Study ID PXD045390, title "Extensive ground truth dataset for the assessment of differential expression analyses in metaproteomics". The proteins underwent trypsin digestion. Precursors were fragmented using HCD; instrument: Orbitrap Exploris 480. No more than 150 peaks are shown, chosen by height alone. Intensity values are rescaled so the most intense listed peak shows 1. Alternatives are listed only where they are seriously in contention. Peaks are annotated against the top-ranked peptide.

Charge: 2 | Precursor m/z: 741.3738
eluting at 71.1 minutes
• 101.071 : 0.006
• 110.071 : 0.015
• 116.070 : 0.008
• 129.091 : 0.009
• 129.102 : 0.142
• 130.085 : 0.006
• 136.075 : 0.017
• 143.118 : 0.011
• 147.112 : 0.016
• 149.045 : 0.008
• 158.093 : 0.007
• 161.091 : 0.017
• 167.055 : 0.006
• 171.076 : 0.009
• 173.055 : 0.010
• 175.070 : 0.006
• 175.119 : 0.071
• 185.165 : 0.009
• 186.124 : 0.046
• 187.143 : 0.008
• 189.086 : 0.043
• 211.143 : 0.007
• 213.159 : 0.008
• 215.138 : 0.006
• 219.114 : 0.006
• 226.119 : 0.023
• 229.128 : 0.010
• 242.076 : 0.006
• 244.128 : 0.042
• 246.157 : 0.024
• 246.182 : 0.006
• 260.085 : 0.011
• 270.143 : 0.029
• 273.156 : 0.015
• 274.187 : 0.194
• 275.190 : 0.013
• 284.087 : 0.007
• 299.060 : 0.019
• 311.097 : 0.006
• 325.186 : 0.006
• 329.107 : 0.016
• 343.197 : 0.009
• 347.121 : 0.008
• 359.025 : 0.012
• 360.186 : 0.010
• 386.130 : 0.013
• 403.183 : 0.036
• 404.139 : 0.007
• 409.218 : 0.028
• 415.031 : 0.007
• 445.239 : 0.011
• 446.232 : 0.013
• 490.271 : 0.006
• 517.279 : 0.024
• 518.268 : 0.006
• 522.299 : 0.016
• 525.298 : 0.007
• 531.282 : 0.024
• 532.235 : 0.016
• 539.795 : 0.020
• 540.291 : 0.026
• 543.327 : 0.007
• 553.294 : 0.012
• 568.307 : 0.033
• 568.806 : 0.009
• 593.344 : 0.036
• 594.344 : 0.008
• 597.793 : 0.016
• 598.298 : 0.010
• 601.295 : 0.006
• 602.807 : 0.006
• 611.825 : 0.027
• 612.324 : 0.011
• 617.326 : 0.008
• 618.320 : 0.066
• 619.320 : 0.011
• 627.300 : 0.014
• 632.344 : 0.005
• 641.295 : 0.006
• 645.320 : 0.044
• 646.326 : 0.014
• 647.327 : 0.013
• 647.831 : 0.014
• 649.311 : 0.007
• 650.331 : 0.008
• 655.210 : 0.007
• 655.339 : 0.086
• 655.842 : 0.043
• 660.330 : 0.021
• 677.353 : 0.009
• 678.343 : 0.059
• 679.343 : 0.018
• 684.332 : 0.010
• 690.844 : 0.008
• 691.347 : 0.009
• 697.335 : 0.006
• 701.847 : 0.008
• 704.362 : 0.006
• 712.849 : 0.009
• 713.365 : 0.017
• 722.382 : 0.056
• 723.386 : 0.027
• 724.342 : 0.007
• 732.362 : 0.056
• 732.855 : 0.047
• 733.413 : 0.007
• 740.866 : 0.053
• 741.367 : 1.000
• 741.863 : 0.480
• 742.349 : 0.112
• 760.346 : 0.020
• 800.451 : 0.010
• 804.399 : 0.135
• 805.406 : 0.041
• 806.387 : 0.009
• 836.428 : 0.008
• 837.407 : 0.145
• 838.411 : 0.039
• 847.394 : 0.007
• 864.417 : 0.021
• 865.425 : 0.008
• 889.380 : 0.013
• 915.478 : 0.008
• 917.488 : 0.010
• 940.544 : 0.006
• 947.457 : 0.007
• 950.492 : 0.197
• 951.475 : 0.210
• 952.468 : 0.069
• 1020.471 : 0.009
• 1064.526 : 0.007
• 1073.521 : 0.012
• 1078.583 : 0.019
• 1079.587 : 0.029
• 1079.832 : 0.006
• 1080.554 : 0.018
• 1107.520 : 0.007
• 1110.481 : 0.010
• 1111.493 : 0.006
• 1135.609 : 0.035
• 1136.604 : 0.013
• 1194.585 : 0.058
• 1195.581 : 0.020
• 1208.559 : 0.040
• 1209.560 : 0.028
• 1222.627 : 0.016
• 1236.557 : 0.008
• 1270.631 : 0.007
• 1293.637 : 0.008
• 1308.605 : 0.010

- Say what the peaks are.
    175.119 y1
  274.187 y2
  446.232 y4
  517.279 y5
  618.320 y6
  804.399 y7
  951.475 y8
  540.291 y9++
  1194.585 y10
  597.793 y10++
  1293.637 y11
  690.844 y12++
  189.086 b2
  403.183 b4
  531.282 b5
  678.343 b6
  864.417 b7
  1208.559 b11
  158.093 y1-NH3
  601.295 y6-NH3
  171.076 b2-H2O
  270.143 b3-H2O
  660.330 b6-H2O
  847.394 b7-NH3
  947.457 b8-H2O
  645.320 b12-H2O++
  161.091 a2
  836.428 a7
  732.362 parent-H2O++
  732.855 parent-NH3++
  741.367 parent++
  173.055 internal GD
  244.128 internal DK
  343.197 internal VDK
  275.190 y2 M+1
  598.298 y10++ M+1
  619.320 y6 M+1
  679.343 b6 M+1
  691.347 y12++ M+1
  741.863 parent++ M+1
  805.406 y7 M+1
  865.425 b7 M+1
  1195.581 y10 M+1
  1209.560 b11 M+1

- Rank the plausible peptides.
  TSVDKFWTAGDVR
Confidence: 0.99

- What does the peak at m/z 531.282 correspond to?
  The peak at m/z 531.282 is the ion b5, which here means the first 5 residues (TSVDK), charge 1+.

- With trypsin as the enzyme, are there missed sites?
  1 altogether: after K5.

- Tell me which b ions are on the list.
  b2, b4, b5, b6, b7 and b11.